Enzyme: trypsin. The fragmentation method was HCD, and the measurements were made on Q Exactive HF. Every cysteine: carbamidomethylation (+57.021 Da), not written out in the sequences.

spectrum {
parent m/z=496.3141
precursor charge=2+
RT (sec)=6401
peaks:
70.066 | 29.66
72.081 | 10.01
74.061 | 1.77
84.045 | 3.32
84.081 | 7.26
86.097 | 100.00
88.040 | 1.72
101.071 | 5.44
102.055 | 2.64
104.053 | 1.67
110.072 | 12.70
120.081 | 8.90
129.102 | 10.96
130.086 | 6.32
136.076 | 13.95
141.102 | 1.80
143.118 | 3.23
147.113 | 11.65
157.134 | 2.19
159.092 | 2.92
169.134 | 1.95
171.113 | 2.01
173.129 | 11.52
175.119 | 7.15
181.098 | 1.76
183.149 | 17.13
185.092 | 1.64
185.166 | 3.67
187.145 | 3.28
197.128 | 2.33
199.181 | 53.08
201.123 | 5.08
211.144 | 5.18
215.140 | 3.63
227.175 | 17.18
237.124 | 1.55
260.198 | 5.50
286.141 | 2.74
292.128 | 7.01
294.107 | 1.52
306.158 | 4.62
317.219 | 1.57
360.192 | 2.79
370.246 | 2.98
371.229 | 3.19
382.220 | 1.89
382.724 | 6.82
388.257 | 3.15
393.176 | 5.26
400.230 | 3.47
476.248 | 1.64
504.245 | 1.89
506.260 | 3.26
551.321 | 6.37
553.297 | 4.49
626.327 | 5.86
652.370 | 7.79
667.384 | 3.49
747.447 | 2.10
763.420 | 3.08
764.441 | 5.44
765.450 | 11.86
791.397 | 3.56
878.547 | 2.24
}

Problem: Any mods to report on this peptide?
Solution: No.

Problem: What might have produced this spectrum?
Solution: LLLTYQLK
Estimated confidence: 99%

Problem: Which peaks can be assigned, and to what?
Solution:
74.061: immonium T
84.045: immonium Q-NH3
84.081: immonium K-NH3
86.097: immonium L/I
101.071: immonium Q
129.102: y1-H2O
130.086: y1-NH3
136.076: immonium Y
147.113: y1
187.145: internal-LT-CO
197.128: internal-LT-H2O
199.181: a2
215.140: internal-LT
227.175: b2
260.198: y2
292.128: internal-YQ
370.246: y3-H2O
371.229: y3-NH3
388.257: y3
393.176: internal-TYQ
506.260: internal-LTYQ
551.321: y4
652.370: y5
747.447: y6-H2O
765.450: y6
878.547: y7

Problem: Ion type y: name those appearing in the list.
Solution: y1, y2, y3, y4, y5, y6 and y7.